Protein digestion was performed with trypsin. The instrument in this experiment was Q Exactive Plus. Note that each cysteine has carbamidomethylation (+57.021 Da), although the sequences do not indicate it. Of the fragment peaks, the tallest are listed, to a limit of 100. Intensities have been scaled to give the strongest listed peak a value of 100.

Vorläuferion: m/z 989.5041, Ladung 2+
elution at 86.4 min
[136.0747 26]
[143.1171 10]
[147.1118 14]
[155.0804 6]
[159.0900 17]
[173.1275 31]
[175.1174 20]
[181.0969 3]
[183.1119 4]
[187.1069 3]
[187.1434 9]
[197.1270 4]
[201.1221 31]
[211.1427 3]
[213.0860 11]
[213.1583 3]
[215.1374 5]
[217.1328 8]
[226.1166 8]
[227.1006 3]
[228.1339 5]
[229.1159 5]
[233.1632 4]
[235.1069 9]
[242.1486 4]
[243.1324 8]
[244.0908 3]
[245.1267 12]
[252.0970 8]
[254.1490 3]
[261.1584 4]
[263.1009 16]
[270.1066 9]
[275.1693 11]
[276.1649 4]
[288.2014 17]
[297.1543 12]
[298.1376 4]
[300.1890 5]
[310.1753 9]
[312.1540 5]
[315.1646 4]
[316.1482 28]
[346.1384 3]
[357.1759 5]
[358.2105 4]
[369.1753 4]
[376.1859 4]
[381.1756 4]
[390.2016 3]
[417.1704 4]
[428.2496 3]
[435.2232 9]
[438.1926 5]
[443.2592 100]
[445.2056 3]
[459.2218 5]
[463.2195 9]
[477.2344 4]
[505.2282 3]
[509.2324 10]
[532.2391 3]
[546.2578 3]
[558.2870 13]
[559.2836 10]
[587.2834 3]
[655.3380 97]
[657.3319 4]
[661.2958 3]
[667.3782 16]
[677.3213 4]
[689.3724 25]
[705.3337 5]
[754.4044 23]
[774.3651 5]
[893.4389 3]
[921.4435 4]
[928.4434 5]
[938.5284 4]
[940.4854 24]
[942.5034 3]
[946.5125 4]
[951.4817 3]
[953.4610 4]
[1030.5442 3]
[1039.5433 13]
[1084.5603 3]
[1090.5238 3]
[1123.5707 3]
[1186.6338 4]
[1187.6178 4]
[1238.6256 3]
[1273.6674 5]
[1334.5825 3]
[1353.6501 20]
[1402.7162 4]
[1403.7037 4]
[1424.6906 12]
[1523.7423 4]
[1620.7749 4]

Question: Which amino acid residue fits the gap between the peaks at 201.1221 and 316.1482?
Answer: The separation is 115.0261, consistent with aspartate (D) at residue mass 115.0269.

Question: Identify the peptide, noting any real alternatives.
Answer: TVDFLESFVWVPDPAGAK (prob. 0.99)

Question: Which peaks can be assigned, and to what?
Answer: y1 at 147.1118 | immonium W at 159.0900 | a2 at 173.1275 | b2-H2O at 183.1119 | int VP at 197.1270 | b2 at 201.1221 | int PD at 213.0860 | int LE-CO at 215.1374 | int PAG at 226.1166 | int FL-CO at 233.1632 | int SF at 235.1069 | int LE at 243.1324 | int FL at 261.1584 | int DF at 263.1009 | y3 at 275.1693 | int PAGA at 297.1543 | b3-H2O at 298.1376 | int VPD at 312.1540 | b3 at 316.1482 | int DFL at 376.1859 | int PDPA at 381.1756 | int FLE at 390.2016 | a4 at 435.2232 | y5 at 443.2592 | b4-H2O at 445.2056 | b4 at 463.2195 | int FLES at 477.2344 | int DFLE at 505.2282 | int PDPAGA at 509.2324 | y6 at 558.2870 | y7 at 655.3380 | b6 at 705.3337 | y8 at 754.4044 | b7-H2O at 774.3651 | b8-H2O at 921.4435 | y9 at 940.4854 | y10 at 1039.5433 | y11 at 1186.6338 | y12 at 1273.6674 | y13 at 1402.7162

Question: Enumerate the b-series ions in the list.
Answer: b2, b3, b4 and b6.

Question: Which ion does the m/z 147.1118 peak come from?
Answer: m/z 147.1118 represents y1, namely the last residue (K), charge 1+.